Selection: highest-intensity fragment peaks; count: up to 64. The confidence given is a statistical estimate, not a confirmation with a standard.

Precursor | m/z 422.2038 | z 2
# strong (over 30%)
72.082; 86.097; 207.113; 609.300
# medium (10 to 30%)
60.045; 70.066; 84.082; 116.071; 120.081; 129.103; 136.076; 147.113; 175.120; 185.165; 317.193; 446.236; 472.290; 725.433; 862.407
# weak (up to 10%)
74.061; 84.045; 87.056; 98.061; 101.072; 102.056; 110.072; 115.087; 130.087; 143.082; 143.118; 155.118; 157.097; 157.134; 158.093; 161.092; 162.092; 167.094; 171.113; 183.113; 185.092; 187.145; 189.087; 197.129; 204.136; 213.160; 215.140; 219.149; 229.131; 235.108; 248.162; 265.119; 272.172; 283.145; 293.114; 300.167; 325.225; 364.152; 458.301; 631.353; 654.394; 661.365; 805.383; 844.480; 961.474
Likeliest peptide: SFYEAAR [95%]
Formula: C38H54N10O12; Mass error: +0.9 ppm; Backbone bonds with an ion: 4 of 6; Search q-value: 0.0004; From protein: Metallo-beta-lactamase domain-containing protein (SMACR_07719, A0A8S8ZB48); Neutral mass: 842.393 Da
Peak annotations:
| m/z | ion |
|---|---|
| 60.05 | a1 |
| 84.05 | immonium E-H2O |
| 102.06 | immonium E |
| 115.09 | int. AA-CO |
| 120.08 | immonium F |
| 136.08 | immonium Y |
| 143.08 | int. AA |
| 158.09 | y1-NH3 |
| 175.12 | y1 |
| 207.11 | a2 |
| 229.13 | y2-NH3 |
| 235.11 | b2 |
| 265.12 | int. YE-CO |
| 293.11 | int. YE |
| 300.17 | y3-NH3 |
| 317.19 | y3 |
| 364.15 | int. YEA |
| 446.24 | y4 |
| 609.30 | y5 |

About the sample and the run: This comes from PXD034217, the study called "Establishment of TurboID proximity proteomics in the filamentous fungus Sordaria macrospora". Organism(s): Sordaria macrospora. The sample: material: mycelium; medium: Sordaria Westergaard's medium with 50 nM biotin and 40 mg/L arginine; time: 4 days growth; treatment: biotin boost 10 µM, 30 min; extract: biotin affinity purification (Strep-Tactin). Digested with trypsin. MS/MS acquired on Q Exactive HF. The software merged each recognised isotope cluster into one peak at charge 1.